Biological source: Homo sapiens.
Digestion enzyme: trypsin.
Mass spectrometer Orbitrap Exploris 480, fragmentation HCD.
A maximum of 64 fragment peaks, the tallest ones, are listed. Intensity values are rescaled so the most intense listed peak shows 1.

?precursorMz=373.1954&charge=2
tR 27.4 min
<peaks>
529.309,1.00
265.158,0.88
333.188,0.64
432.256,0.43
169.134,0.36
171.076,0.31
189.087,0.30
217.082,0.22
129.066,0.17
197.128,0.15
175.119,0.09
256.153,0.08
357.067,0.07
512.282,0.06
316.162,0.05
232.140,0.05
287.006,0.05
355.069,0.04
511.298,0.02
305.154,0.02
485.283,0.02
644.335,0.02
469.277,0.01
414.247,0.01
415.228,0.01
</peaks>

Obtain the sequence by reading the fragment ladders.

Since the precursor at m/z 373.1954 has charge 2+, its neutral mass is 744.376 Da.

The y ladder begins at 19.018 (water plus a proton) and is read from the C-terminus:
y1 175.119: +156.101 = R
y2 232.140: +57.021 = G
y3 333.188: +101.048 = T
y4 432.256: +99.068 = V
y5 529.309: +97.053 = P
y6 644.335: +115.026 = D
From the final y ion to the whole peptide (MH+): 101.05 = T

Answer: the peptide is TDPVTGR, with calculated mass 744.377 Da.

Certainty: 99%
Peak assignments:
PV-28 internal: 169.134
y1: 175.119
a2: 189.087
PV internal: 197.128
b2: 217.082
y2: 232.140
y5-18(2+): 256.153
y5(2+): 265.158
y3-17: 316.162
y3: 333.188
y4-18: 414.247
y4-17: 415.228
y4: 432.256
y5-18: 511.298
y5-17: 512.282
y5: 529.309
y6: 644.335